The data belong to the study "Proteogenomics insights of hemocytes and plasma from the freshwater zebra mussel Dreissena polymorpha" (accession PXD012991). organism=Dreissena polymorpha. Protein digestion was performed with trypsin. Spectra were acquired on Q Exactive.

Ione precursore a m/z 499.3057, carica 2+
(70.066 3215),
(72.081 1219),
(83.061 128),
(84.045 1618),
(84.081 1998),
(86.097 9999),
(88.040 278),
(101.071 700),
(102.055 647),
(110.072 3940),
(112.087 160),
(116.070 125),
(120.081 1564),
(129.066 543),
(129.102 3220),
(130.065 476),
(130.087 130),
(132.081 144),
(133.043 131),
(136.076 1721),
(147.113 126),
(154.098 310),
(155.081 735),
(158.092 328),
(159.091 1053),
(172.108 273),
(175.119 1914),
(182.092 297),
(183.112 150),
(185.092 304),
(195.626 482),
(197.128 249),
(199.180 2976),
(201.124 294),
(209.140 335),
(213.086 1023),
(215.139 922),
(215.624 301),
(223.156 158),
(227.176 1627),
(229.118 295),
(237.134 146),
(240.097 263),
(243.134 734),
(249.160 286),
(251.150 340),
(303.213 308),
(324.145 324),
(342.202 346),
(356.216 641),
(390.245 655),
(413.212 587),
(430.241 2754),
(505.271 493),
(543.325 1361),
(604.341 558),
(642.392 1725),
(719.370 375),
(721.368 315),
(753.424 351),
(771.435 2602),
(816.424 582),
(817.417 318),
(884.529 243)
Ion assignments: y1 at 175.119; y4 at 430.241; y4 2+ at 215.624; y5 at 543.325; y6 at 642.392; y7 at 771.435; b2 at 227.176; b3 at 356.216; y1-NH3 at 158.092; y4-NH3 at 413.212; y7-H2O at 753.424; a2 at 199.180; int EV-CO at 201.124; int LE-CO at 215.139; int EV at 229.118; int LE at 243.134; int LEV at 342.202; immonium P at 70.066; immonium V at 72.081; immonium E-H2O at 84.045; immonium L/I at 86.097; immonium E at 102.055; immonium R-NH3 at 112.087
Candidates, best first:
* LLEVLPTGR (99%)
Molecular formula: C45H80N12O13 | Calculated mass: 996.5968 Da | Precursor mass error: +0.1 ppm | Share of listed intensity explained: 59%